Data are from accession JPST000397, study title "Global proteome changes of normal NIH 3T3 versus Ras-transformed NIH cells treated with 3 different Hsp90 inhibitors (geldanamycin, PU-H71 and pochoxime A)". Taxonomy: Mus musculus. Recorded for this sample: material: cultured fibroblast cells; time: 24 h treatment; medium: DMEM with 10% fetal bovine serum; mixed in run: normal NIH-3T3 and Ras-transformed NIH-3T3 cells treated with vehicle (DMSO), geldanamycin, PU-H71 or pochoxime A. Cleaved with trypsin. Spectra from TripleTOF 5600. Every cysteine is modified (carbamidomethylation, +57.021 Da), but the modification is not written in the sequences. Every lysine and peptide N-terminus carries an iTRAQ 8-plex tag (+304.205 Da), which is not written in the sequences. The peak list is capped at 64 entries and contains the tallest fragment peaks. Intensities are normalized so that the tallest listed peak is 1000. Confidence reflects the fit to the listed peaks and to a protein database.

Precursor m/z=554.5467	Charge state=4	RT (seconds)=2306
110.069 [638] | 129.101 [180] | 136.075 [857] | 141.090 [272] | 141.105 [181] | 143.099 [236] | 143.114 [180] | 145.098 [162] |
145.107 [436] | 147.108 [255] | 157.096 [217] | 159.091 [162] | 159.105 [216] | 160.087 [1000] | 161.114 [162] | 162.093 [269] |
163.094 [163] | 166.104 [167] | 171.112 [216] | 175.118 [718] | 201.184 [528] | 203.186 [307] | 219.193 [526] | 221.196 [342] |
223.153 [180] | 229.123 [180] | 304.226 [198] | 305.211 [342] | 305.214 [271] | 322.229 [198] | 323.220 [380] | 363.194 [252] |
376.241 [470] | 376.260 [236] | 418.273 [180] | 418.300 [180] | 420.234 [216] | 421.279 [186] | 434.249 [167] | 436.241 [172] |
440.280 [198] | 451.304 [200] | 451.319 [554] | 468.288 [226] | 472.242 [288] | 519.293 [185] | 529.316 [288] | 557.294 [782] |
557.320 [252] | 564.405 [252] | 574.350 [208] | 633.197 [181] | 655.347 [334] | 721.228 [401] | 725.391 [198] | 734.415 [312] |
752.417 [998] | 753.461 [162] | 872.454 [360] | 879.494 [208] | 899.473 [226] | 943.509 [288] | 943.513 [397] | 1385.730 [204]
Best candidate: DHPAFAPLYFPTELHR (prob. 99%)
Modified residues: only the fixed ones; Monoisotopic mass: 2214.1529 Da; Mass error: +2.2 ppm; Matched intensity: 33%; Bond coverage: 9 of 15; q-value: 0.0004
Assigned peaks:
110.069: imm H
136.075: imm Y
175.118: y1+
305.211: intact tag
363.194: b4++
420.234: b1+
472.242: b6++
557.294: b2+
655.347: y5+
725.391: b4+
752.417: y6+
872.454: b5+
899.473: y7+
943.509: b6+